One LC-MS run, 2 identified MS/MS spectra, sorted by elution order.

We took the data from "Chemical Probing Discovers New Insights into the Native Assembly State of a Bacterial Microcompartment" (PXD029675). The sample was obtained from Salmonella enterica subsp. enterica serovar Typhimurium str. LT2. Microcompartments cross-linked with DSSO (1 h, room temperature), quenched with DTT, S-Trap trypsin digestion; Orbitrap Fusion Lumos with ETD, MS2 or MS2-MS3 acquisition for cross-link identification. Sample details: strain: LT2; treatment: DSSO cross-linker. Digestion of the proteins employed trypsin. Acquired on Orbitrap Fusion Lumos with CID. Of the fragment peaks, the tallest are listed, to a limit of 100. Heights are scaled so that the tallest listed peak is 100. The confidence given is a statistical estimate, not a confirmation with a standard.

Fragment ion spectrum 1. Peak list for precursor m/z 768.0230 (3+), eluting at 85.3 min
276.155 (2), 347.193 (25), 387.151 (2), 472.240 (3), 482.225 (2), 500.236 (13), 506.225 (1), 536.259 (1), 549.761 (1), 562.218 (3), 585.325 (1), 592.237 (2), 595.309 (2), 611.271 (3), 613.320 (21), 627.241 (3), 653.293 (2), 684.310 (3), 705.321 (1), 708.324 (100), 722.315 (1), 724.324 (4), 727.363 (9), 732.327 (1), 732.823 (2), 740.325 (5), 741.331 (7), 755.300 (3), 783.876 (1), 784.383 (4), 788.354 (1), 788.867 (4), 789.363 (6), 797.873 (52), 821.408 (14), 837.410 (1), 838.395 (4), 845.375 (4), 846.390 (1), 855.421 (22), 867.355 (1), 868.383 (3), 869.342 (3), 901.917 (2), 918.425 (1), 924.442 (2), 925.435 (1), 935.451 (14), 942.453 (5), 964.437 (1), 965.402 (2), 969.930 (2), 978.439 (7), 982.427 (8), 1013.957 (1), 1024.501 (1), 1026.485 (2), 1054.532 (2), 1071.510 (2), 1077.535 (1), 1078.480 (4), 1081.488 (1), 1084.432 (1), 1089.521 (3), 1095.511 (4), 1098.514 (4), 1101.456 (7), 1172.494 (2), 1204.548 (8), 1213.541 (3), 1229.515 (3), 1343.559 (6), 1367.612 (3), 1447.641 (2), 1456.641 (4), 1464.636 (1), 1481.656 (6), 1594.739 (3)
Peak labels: y2 276.155 | y3 347.193 | y5 611.271 | y6 708.324 | y7 821.408 | y8 935.451 | y9 1098.514 | y9++ 549.761 | y10 1213.541 | y12 1447.641 | y12++ 724.324 | y14++ 788.354 | y15++ 845.375 | y16++ 901.917 | b4 387.151 | b5 500.236 | b6 613.320 | b7 727.363 | b8 784.383 | b9 855.421 | b10 942.453 | b11 1089.521 | b12 1204.548 | b13 1367.612 | b14 1481.656 | b15 1594.739 | y8-NH3 918.425 | y9-NH3 1081.488 | b5-H2O 482.225 | b6-H2O 595.309 | b9-H2O 837.410 | b9-NH3 838.395 | b10-H2O 924.442 | b10-NH3 925.435 | b11-H2O 1071.510 | b14-NH3 1464.636 | a5 472.240 | a6 585.325 | int. DYNL 506.225 | int. PC[Trioxidation]IAE 562.218
Best hit: AAEDIINGASFDYNLPC[Trioxidation]IAEK
Conf.: very likely, 90%
Mods: trioxidation on C17
Calculated monoisotopic mass: 2301.0471 Da
Mass error: +0.0 ppm

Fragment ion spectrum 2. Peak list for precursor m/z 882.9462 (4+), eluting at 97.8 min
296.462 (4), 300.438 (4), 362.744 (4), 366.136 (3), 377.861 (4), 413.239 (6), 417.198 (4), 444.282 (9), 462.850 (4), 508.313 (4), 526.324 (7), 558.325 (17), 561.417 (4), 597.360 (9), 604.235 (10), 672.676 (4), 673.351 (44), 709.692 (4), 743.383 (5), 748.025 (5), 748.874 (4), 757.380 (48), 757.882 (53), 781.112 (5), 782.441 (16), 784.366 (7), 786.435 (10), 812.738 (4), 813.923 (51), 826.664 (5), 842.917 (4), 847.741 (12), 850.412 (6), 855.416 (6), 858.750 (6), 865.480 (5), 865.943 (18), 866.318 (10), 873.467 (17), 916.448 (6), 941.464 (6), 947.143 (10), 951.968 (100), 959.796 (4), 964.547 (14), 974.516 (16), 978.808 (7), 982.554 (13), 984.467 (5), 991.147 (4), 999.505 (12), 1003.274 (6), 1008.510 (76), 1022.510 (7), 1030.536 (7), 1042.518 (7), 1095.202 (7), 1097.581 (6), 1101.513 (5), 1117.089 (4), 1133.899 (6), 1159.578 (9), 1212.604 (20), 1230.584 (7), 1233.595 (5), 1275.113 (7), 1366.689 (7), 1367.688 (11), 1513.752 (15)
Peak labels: y4 444.282 | y5 558.325 | y6 673.351 | y7 786.435 | y8 873.467 | y9 974.516 | y17++ 865.943 | y19++ 951.968 | y20++ 1008.510 | b4 413.239 | b5 526.324 | b6 597.360 | b9 782.441 | b11 982.554 | b12 1097.581 | b13 1212.604 | b15 1366.689 | b16 1513.752 | y20-H2O++ 999.505 | b5-H2O 508.313 | b10-H2O 865.480 | b11-H2O 964.547 | int. TSLD 417.198 | b15 isotope 1367.688
Best hit: EVLALAGGATVDDPGFIN[Deamidated]GGPMMGGLITSLDNPVTK
Conf.: very likely, 90%
Mods: deamidation on N18
Calculated monoisotopic mass: 3527.7528 Da
Mass error: +0.8 ppm